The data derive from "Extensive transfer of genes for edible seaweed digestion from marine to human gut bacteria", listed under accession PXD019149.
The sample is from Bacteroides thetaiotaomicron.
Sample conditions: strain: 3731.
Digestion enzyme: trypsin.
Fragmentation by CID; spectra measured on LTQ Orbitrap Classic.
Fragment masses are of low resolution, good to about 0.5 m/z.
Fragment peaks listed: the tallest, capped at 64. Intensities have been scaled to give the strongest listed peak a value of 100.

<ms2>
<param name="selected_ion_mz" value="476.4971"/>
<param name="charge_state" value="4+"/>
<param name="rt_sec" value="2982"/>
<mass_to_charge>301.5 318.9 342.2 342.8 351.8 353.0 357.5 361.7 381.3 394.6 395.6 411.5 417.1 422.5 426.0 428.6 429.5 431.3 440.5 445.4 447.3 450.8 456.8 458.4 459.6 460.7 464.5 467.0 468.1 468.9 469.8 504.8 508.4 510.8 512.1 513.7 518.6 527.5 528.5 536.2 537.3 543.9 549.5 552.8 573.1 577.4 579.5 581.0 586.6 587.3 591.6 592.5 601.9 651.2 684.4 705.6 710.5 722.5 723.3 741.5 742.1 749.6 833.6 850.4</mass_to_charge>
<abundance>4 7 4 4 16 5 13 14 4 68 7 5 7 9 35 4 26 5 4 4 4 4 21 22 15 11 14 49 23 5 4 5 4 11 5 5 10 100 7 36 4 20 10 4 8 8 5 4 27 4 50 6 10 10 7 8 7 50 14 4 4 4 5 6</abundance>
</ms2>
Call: KLN[+0.9840]GKEDAPVQWNFQK (probable, 90%)
Modified residues: deamidation on N3; Calculated monoisotopic mass: 1901.9636 Da; Precursor error: -2.2 ppm; Backbone bonds with an ion: 6 of 15; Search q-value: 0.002; Observed mass: 1901.959 Da; Order taken from the database: K1-A8, P9-V10, Q15-K16
What each peak is:
ion	m/z
y5++	361.7
y3	422.5
y6++	426.0
b8++	429.5
b12+++	456.8
b10++	527.5
y4	536.2
y4 M+1	537.3
b14+++	543.9
b15+++ or y15-H2O+++	586.6
b11++	591.6
y5	722.5
y5 M+1	723.3
b13++	741.5
y6	850.4